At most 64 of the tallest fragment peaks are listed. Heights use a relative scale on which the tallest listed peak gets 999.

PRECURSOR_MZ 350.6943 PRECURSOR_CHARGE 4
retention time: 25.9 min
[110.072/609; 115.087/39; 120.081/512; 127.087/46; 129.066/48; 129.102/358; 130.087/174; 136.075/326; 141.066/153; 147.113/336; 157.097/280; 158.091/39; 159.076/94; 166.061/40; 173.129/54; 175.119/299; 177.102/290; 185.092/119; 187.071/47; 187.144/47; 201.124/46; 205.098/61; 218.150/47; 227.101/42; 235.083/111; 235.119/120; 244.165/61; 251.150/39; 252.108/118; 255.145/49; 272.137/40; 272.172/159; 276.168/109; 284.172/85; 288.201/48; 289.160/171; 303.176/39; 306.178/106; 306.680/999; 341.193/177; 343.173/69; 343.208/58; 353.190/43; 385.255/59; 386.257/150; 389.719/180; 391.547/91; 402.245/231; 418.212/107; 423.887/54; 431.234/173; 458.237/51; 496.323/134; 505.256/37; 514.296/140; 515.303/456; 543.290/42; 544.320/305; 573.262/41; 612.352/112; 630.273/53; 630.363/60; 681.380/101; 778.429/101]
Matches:
1. INHGSLPHLQQR: near certain
PTMs: none; Theoretical neutral mass: 1398.7480 Da; Error: +0.0 ppm; Cleavages seen: 7 of 11; Protein: V-set and immunoglobulin domain-containing protein 8 (VSIG8, P0DPA2); Protein's organism: Homo sapiens; Observed mass: 1398.748 Da; Residues whose order the peaks leave open: I1-N2, H3-L6
Assigned peaks:
110.07,imm. H
544.32,y4+
175.12,y1+
389.72,y6++
341.19,y5++
431.23,y3+
681.38,y5+
778.43,y6+
391.55,y10+++
158.09,y1-NH3+
303.18,y2+

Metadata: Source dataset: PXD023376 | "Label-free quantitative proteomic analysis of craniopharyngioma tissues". Sample source (organism): Homo sapiens. Recorded for this sample: material: tumor tissue; clinical group: adamantinomatous craniopharyngioma. Proteins were digested with trypsin. Instrument = Q Exactive Plus; fragmentation = HCD.